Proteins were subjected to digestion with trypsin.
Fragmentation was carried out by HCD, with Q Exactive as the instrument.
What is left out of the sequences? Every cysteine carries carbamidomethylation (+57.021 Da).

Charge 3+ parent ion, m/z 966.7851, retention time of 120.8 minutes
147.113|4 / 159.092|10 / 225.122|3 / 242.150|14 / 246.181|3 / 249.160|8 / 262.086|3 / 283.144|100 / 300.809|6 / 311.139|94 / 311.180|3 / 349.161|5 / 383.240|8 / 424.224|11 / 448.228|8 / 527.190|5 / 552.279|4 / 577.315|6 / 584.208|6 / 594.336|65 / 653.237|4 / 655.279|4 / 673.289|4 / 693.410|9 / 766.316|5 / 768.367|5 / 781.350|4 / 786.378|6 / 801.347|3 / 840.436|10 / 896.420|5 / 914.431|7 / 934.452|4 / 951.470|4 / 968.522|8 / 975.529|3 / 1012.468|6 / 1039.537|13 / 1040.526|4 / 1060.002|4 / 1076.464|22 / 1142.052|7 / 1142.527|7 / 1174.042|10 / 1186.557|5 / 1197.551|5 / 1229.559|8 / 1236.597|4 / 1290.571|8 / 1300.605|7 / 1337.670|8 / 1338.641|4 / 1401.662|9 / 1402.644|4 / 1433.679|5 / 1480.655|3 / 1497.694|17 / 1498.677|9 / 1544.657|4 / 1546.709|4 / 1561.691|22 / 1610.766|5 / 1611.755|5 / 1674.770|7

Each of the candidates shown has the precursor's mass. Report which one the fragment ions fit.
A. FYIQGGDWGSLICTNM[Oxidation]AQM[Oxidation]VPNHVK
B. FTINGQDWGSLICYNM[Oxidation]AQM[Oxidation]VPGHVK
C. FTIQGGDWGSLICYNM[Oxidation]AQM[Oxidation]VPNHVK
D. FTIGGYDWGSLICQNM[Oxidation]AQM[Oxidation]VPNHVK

FYIQGGDWGSLICTNM[Oxidation]AQM[Oxidation]VPNHVK (A).

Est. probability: 0.99
Labelled peaks: [(147.11, "y1"), (159.09, "Imm-W"), (242.15, "IQ internal"), (246.18, "y2"), (262.09, "CT internal"), (283.14, "a2"), (311.14, "b2"), (349.16, "PNH internal"), (383.24, "y3"), (424.22, "b3"), (448.23, "VPNH internal"), (552.28, "b4"), (577.32, "y5-NH3"), (594.34, "y5"), (693.41, "y6"), (781.35, "b7"), (840.44, "y7"), (951.47, "y8-NH3"), (1039.54, "y9"), (1174.04, "y21^2"), (1186.56, "y10"), (1229.56, "y22-NH3^2"), (1300.61, "y11"), (1337.67, "b12"), (1401.66, "y12"), (1480.66, "b13-NH3"), (1497.69, "b13"), (1544.66, "y13-NH3"), (1561.69, "y13"), (1674.77, "y14")]